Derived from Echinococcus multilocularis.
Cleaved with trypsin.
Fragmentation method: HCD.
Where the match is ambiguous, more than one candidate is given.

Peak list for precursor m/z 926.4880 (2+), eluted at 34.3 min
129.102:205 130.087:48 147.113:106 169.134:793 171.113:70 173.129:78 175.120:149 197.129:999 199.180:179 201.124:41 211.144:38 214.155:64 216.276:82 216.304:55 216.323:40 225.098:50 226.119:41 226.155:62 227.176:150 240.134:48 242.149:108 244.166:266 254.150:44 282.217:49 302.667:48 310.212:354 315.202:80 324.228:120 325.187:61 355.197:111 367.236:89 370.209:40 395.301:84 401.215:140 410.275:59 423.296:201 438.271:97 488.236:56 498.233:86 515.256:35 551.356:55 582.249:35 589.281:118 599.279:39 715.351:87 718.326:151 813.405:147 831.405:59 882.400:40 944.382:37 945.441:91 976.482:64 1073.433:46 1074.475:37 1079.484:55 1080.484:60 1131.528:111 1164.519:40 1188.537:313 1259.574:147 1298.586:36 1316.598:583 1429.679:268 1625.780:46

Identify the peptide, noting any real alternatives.
LLPVIGAGGENIETDEPK
Probability: 0.99
Alternative assignments: nothing close

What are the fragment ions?
129.102 [y1-H2O+], 130.087 [y1-NH3+], 147.113 [y1+], 169.134 [internal PV-CO], 171.113 [internal IG], 197.129 [internal PV], 199.180 [a2+], 211.144 [internal LP], 226.155 [y2-H2O+], 227.176 [b2+], 242.149 [internal IGA], 244.166 [y2+], 310.212 [internal LPV], 324.228 [b3+], 355.197 [y3-H2O+], 367.236 [internal PVIG], 395.301 [a4+], 423.296 [b4+], 438.271 [internal PVIGA], 488.236 [y4+], 589.281 [y5+], 715.351 [y14++], 718.326 [y6+], 813.405 [y16++], 831.405 [y7+], 1131.528 [y10+], 1188.537 [y11+], 1259.574 [y12+], 1298.586 [y13-H2O+], 1316.598 [y13+], 1429.679 [y14+]

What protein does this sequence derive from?
Vacuolar protein sorting-associated protein 35 (EmuJ_000083200, A0A087VXQ3), residues 614 to 631.

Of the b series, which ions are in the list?
b2, b3 and b4.